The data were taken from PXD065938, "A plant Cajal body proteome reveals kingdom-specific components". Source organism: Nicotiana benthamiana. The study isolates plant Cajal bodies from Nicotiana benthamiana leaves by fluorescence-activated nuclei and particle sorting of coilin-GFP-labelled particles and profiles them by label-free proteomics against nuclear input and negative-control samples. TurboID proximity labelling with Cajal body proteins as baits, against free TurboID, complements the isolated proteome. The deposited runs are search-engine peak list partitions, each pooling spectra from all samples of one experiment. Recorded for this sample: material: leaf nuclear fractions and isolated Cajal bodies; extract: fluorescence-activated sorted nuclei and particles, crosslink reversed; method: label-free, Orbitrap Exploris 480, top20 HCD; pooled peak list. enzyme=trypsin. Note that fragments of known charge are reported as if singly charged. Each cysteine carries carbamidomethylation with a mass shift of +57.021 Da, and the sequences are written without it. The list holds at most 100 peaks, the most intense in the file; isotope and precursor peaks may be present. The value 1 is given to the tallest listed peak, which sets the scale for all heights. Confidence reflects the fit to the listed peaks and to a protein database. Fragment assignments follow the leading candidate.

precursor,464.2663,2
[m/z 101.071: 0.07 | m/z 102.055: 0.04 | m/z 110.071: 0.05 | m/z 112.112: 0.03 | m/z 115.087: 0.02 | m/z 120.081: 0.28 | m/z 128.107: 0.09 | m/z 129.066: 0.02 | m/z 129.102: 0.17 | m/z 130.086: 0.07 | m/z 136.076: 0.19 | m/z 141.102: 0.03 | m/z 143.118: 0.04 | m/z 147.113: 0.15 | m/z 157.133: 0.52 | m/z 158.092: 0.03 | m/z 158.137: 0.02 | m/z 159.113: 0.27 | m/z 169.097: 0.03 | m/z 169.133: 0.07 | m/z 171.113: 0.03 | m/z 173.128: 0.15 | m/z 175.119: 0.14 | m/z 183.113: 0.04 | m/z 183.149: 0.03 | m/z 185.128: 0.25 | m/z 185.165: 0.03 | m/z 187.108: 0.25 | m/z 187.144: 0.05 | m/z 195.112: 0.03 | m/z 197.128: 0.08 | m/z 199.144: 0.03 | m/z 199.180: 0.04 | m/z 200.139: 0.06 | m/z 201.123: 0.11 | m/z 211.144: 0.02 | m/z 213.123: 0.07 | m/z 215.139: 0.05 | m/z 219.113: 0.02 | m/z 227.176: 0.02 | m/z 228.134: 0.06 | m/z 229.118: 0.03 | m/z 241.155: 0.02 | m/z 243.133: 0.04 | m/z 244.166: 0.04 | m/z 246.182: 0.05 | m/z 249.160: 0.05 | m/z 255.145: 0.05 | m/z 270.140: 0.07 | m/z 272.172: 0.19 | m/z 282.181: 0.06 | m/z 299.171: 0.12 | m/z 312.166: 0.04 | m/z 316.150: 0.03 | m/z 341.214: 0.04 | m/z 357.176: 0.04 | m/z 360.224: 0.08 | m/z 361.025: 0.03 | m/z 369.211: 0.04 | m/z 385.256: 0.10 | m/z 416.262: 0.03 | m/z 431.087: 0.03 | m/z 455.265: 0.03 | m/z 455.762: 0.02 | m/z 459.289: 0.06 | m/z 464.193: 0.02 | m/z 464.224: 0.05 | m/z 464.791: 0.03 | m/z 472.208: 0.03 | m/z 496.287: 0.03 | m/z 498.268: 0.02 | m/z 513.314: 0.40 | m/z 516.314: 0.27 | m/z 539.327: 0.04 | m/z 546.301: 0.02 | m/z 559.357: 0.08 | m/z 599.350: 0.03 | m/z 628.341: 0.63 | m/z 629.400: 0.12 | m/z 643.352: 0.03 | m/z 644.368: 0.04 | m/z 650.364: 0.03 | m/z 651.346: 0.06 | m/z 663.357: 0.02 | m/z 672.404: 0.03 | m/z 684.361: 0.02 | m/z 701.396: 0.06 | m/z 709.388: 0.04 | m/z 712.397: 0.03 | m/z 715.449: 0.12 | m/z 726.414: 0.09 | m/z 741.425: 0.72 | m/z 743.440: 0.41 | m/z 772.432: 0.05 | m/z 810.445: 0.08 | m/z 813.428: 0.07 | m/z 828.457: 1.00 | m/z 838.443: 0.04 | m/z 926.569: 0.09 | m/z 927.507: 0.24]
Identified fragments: 828.457 -> y7, 741.425 -> y6, 628.341 -> y5, 513.314 -> y4, 159.113 -> a2, 187.108 -> b2, 272.172 -> y2, 173.128 -> internal-SL-CO, 175.119 -> y1, 201.123 -> internal-SL, 385.256 -> y3, 810.445 -> y7-H2O, 101.071 -> imm(Q), 282.181 -> b3-H2O, 255.145 -> y2-NH3, 357.176 -> internal-LDQ, 183.113 -> internal-SL-H2O, 496.287 -> y4-NH3, 229.118 -> internal-LD, 183.149 -> internal-LP-CO, 158.092 -> y1-NH3, 169.097 -> b2-H2O, 455.265 -> precursor-H2O²⁺, 316.150 -> internal-SLD, 211.144 -> internal-LP, 455.762 -> precursor-H2O²⁺ iso1
Ranked matches:
1. VSLDQLPR (0.99)
Modifications: none
Chemical formula: C40H70N12O13
Theoretical neutral mass: 926.5185 Da
Share of listed intensity explained: 45%
Backbone bonds with an ion: 7 of 7
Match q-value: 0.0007
Measured neutral mass: 926.518 Da
Residues the ladder does not order: none